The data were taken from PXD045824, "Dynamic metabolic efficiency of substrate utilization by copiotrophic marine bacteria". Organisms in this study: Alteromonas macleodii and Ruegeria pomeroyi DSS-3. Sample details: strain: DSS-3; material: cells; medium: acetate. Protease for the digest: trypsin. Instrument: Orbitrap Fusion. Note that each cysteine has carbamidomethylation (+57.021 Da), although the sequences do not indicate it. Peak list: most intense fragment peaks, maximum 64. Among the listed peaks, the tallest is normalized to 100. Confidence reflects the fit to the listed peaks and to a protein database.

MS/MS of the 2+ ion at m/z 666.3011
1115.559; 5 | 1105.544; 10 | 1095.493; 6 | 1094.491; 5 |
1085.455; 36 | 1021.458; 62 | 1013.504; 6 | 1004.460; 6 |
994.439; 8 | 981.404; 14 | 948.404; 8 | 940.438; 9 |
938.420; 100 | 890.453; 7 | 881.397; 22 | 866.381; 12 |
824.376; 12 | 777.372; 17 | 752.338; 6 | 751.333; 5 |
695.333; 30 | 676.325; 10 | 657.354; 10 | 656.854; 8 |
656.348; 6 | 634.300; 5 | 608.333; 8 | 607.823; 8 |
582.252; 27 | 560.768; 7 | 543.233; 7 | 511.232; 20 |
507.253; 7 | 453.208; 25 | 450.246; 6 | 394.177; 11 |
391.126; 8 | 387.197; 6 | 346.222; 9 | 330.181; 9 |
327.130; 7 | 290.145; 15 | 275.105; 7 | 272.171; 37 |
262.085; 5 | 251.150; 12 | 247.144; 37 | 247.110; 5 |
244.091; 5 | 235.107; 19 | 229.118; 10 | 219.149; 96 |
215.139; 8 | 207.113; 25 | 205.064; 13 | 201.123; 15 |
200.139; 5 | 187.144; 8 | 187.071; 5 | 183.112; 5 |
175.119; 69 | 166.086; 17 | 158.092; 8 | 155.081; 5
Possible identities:
1) FVM[+15.9949]GGELEYDR (confidence 99%)
Elemental formula: C58H86N14O20S | Precursor error: +1.0 ppm | Explained intensity: 62% | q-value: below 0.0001 | Organism: Ruegeria pomeroyi | Precursor neutral mass: 1330.588 Da | Residues whose order the peaks leave open: F1-V2
Ions assigned:
- 175.119: y1
- 290.145: y2
- 453.208: y3
- 582.252: y4
- 695.333: y5
- 824.376: y6
- 881.397: y7
- 938.420: y8
- 1085.455: y9
- 543.233: y9²⁺
- 247.144: b2
- 394.177: b3
- 158.092: y1-NH3
- 1021.458: y9-CH4SO
- 511.232: y9-CH4SO²⁺
- 330.181: b3-CH4SO
- 219.149: a2
- 634.300: parent-CH4SO²⁺
- 187.071: int GE
- 205.064: int M[+15.9949]G
- 244.091: int GGE
- 247.110: int VM[+15.9949]
- 262.085: int M[+15.9949]GG
- 391.126: int M[+15.9949]GGE